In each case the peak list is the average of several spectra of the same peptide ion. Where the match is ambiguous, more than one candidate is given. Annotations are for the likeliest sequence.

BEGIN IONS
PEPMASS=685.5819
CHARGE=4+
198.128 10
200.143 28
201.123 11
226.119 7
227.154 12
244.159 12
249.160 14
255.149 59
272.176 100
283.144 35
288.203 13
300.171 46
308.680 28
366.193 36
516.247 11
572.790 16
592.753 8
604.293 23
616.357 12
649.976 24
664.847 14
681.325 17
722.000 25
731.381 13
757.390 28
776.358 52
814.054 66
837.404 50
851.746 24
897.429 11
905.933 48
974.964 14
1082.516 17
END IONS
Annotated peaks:
* 244.159 = y4^2
* 616.357 = y5
* 308.680 = y5^2
* 731.381 = y6
* 366.193 = y6^2
* 516.247 = y9^2
* 572.790 = y10^2
* 664.847 = y12^2
* 757.390 = y14^2
* 837.404 = y15^2
* 905.933 = y16^2
* 604.293 = y16^3
* 649.976 = y17^3
* 722.000 = y19^3
* 776.358 = y20^3
* 814.054 = y21^3
* 851.746 = y22^3
* 300.171 = b2
* 897.429 = y16-17^2
* 272.176 = a2
* 681.325 = precursor-17^4
Call: WLLYSEHHC(cam)GQAIINADDEVGRR
Certainty: 99%
Alternatives: none found
PTMs: carbamidomethylation on C9; Molecular formula: C118H179N37O37S; Calculated monoisotopic mass: 2738.2983 Da; Share of listed intensity explained: 74%; Protein: UDP-N-acetylmuramoyl-L-alanyl-D-glutamate--2,6-diaminopimelate ligase (murE, P22188); Residues: 226-248; Protein's organism: Escherichia coli; Order not shown by the fragments: S5-E6, G10-Q11, A12-I13, N15-D17, V20-R23

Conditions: Sample origin: Escherichia coli. Fragment ions were generated by HCD.